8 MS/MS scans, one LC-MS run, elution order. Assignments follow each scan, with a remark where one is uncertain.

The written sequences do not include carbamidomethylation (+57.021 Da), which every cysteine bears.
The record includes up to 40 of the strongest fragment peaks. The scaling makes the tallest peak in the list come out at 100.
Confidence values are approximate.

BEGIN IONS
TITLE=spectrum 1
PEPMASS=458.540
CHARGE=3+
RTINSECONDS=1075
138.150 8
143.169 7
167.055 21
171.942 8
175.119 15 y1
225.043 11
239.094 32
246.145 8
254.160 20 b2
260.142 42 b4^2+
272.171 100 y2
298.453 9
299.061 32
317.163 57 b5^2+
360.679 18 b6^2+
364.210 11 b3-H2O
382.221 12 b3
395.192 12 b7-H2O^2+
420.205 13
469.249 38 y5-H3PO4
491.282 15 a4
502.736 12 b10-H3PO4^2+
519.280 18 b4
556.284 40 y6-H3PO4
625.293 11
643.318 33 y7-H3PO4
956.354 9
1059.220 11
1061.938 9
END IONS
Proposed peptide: RPQHNSSGAS[+79.9663]PR, confident, 99%
Elemental formula: C51H85N22O21P | Order taken from the database: R1-P2, S7-S10

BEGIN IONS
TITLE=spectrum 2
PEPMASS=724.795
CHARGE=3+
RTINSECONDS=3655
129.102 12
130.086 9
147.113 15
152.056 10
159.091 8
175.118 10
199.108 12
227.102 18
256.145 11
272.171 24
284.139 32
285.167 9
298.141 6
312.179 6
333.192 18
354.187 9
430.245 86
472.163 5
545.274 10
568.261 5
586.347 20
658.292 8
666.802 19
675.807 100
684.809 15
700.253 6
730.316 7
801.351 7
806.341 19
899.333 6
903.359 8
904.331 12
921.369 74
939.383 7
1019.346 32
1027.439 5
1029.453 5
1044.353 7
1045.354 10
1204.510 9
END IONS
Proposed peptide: not identified

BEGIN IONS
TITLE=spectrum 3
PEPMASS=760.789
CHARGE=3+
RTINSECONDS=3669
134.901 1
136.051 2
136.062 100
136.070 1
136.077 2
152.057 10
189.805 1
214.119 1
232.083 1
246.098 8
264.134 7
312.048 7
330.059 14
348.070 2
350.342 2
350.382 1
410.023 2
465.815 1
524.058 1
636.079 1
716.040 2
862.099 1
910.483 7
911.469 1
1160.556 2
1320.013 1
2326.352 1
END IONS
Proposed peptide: unknown

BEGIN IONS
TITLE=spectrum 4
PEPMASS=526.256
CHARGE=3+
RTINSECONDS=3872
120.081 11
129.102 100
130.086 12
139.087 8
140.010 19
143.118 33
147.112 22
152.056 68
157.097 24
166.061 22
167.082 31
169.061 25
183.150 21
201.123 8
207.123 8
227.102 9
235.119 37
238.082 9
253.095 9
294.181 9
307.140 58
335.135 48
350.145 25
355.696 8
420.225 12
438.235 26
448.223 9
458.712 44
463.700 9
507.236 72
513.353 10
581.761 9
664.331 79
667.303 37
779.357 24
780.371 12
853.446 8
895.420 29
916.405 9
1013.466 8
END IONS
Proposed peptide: unidentified

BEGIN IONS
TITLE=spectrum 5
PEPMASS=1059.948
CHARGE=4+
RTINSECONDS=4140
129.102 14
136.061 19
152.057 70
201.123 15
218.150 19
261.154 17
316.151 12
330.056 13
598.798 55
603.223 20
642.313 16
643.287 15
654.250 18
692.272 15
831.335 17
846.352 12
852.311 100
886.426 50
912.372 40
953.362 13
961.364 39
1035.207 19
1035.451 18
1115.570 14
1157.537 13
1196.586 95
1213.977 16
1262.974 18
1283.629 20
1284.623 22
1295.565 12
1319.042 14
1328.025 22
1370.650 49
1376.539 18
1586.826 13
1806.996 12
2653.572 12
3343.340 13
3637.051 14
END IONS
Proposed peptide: unassigned

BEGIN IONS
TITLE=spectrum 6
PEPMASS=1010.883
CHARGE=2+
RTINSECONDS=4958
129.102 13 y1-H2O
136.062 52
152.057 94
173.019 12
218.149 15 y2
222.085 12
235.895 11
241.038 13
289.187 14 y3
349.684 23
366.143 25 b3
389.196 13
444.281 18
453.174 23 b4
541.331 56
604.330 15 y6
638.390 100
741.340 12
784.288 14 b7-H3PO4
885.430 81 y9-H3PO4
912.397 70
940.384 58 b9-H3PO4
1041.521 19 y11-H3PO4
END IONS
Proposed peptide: [+42.0106]-ADHSFS[+79.9663]DGVPS[+79.9663]DSVEAAK, likely, 75%; alternatively [+42.0106]-ADHS[+79.9663]FSDGVPS[+79.9663]DSVEAAK, unlikely, 10%
Same sequence; the site is what is uncertain.

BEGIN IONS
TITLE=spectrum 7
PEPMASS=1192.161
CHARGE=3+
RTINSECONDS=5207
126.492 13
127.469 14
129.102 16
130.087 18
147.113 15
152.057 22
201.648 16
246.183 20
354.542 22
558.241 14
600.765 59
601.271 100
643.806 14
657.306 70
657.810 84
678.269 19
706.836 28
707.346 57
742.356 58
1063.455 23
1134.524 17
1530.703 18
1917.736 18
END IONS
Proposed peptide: no reliable match

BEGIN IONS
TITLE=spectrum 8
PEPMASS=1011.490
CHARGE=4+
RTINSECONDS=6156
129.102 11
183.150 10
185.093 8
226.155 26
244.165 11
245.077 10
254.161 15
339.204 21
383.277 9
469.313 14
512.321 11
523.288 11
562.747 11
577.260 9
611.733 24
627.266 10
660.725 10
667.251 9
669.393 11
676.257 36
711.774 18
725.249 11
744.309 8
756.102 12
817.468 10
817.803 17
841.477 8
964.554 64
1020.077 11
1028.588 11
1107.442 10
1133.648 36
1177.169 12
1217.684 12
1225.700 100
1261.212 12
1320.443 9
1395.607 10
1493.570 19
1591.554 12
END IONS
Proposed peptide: no peptide assigned

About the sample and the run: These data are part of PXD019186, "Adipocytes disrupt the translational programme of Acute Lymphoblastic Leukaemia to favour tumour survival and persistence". The specimen is from Homo sapiens. Experimental condition: strain: Nalm-6; material: leukaemia cells isolated from co-culture; health: acute lymphoblastic leukaemia; medium: RPMI 1640 with 10% FBS; extract: phosphopeptides (TiO2 enrichment). The peptides result from digestion with trypsin. Acquired on Q Exactive with HCD.